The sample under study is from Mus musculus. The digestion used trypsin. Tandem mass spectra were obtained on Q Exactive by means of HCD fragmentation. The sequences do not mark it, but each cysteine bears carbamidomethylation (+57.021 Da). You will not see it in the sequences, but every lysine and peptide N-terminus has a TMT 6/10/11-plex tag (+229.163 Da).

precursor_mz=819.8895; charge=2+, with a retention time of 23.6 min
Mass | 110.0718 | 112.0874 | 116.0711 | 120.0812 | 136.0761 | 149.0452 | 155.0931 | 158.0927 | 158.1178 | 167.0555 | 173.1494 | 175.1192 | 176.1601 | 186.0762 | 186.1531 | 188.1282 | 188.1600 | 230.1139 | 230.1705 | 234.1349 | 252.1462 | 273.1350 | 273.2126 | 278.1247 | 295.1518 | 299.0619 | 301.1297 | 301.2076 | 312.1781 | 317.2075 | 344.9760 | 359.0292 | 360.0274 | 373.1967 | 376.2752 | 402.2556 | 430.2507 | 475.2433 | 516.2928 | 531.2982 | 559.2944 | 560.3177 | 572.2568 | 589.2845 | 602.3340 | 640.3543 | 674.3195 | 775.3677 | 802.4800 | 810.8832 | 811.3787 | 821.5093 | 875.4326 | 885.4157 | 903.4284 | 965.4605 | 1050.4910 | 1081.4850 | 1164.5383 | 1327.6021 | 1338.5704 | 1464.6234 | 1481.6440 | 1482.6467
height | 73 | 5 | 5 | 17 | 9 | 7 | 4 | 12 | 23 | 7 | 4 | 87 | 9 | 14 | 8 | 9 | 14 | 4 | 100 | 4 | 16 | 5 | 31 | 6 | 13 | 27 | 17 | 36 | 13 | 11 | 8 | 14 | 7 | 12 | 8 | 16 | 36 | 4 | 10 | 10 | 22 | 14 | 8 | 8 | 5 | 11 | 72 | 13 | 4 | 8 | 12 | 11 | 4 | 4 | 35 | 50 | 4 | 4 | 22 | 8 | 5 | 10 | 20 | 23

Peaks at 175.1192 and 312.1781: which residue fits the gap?
That is a gap of 137.0589, so it matches histidine (H) (residue mass 137.0589).

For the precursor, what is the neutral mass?
1637.764 Da, found by subtracting 1.00728 from the m/z and multiplying the difference by 2.

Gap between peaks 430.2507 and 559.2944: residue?
A gap of 129.0437 fits glutamate (E), residue mass 129.0426.

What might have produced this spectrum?
AEEDTQFNYHR (99%)

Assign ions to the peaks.
imm. H (110.07), imm. R-NH3 (112.09), imm. F (120.08), imm. Y (136.08), y1-NH3 (158.09), y1 (175.12), int TQ (230.11), intact tag (230.17), int YH-CO (273.14), a1 (273.21), y2-NH3 (295.15), int YH (301.13), b1 (301.21), y2 (312.18), a2 (402.26), b2 (430.25), y3 (475.24), a3 (531.30), b3 (559.29), y4-NH3 (572.26), y4 (589.28), b4 (674.32), b5 (775.37), p-H2O 2+ (810.88), p-NH3 2+ (811.38), a6 (875.43), b6-H2O (885.42), b6 (903.43), y7 (965.46), b7 (1050.49), b8 (1164.54), b9 (1327.60), y10 (1338.57)

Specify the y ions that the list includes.
y1, y2, y3, y4, y7 and y10.

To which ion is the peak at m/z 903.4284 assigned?
What appears at m/z 903.4284 is b6, namely the first 6 residues (AEEDTQ), charge 1+.

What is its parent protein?
Structural maintenance of chromosomes protein 1A (Smc1a, Q9CU62), residues 178 to 188.